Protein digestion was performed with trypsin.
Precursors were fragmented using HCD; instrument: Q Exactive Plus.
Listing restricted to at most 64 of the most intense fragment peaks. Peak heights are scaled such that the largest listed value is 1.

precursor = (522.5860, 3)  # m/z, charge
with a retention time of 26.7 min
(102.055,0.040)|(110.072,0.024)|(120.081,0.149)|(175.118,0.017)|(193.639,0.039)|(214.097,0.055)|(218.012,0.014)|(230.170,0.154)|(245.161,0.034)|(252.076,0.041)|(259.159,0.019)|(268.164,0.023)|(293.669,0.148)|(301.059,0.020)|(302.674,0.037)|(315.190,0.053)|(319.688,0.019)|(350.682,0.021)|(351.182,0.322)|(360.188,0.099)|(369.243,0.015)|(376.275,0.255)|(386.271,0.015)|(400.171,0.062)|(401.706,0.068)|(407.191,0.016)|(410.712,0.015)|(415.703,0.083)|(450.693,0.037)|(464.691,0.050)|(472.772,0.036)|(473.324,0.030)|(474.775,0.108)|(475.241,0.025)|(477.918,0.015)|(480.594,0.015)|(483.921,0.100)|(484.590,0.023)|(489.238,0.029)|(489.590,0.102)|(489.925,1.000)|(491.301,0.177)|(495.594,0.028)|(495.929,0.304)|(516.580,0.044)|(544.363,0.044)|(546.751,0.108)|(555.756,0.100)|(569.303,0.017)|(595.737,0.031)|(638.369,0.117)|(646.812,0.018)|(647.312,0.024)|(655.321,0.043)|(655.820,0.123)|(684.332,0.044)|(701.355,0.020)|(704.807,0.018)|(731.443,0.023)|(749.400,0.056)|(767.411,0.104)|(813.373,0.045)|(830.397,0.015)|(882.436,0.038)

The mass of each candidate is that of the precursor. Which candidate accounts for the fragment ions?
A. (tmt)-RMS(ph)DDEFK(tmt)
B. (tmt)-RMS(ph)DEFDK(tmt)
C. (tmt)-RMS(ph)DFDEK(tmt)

Option B, (tmt)-RMS(ph)DEFDK(tmt). The counts of b and y ions that match are 8 for A, 12 for B and 8 for C.

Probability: 99%
Peak annotations: {"p-H3PO4^3": 489.93, "b4-H3PO4^2": 351.18, "y1": 376.28, "y2": 491.30, "intact tag": 230.17, "Imm-F": 120.08, "b3-H3PO4^2": 293.67, "y3": 638.37, "b7-H3PO4^2": 546.75, "y4": 767.41, "b5-H3PO4^2": 415.70, "b4^2": 400.17, "y4-H2O": 749.40, "b5^2": 464.69, "p-H2O^3": 516.58, "Imm-E": 102.06, "b1^2": 193.64, "y5": 882.44, "b7^2": 595.74, "b6-H3PO4^2": 489.24, "b4-H3PO4": 701.36, "b2^2": 259.16, "y3^2": 319.69, "b1": 386.27, "b5-H3PO4": 830.40}